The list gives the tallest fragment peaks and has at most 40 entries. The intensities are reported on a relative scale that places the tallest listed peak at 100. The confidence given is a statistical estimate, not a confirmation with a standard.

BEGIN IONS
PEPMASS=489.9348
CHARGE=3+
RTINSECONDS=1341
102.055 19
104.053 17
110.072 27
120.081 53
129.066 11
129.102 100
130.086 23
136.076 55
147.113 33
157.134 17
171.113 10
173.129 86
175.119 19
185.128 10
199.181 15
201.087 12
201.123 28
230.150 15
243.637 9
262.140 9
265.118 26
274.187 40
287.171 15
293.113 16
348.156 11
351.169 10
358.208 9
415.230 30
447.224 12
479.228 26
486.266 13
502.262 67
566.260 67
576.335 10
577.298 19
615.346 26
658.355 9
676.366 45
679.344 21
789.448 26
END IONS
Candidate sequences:
#1 TKAEFVIISGAGM[+15.9949]K	0.99
Formula: C65H110N16O20S
Precursor error: +1.5 ppm
Intensity explained: 61%
Backbone bonds with an ion: 8 of 13
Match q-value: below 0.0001
Protein's organism: Aliivibrio salmonicida
Observed mass: 1466.783 Da
Order not fixed by the main ion series: T1-K2, A3-F5, G10-A11, G12-M13
Peak labels:
147.113: y1
351.169: y3
479.228: y5
566.260: y6
679.344: y7
230.150: b2
577.298: b5
676.366: b6
789.448: b7
129.102: y1-H2O
130.086: y1-NH3
287.171: y3-CH4SO
358.208: y4-CH4SO
415.230: y5-CH4SO
502.262: y6-CH4SO
615.346: y7-CH4SO
658.355: b6-H2O
348.156: internal-AEF
447.224: internal-AEFV
102.055: imm E
104.053: imm M
120.081: imm F

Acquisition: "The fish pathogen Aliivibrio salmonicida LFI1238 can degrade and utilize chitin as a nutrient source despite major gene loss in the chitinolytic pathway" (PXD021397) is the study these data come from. Taxonomy: Aliivibrio salmonicida LFI1238. Recorded for this sample: strain: LFI1238; medium: minimal medium with 1% beta-chitin as sole carbon source; time: mid-exponential phase. Digest: trypsin. The spectra come from Q Exactive, and fragmentation was by HCD.